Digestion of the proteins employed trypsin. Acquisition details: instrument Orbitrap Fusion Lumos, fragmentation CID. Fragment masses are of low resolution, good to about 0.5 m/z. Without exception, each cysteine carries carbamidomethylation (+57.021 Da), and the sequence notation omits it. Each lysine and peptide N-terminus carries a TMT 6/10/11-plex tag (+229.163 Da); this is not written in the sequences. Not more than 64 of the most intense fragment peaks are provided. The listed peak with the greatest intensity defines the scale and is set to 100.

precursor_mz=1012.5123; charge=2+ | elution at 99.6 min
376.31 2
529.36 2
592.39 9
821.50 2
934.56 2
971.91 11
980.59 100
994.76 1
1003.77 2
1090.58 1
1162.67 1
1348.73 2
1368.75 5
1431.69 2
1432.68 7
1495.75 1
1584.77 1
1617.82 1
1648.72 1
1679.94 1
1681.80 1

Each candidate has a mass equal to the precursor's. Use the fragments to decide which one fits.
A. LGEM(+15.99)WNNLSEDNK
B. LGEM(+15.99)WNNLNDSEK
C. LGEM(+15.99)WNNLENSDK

B, peptide LGEM(+15.99)WNNLNDSEK. Ion matches (b and y): 10 for A, 12 for B and 10 for C.

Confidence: 99%
Identified fragments:
ion	m/z
y1	376.31
b3	529.36
y3	592.39
y5	821.50
b7	1090.58
b10	1432.68
b12	1648.72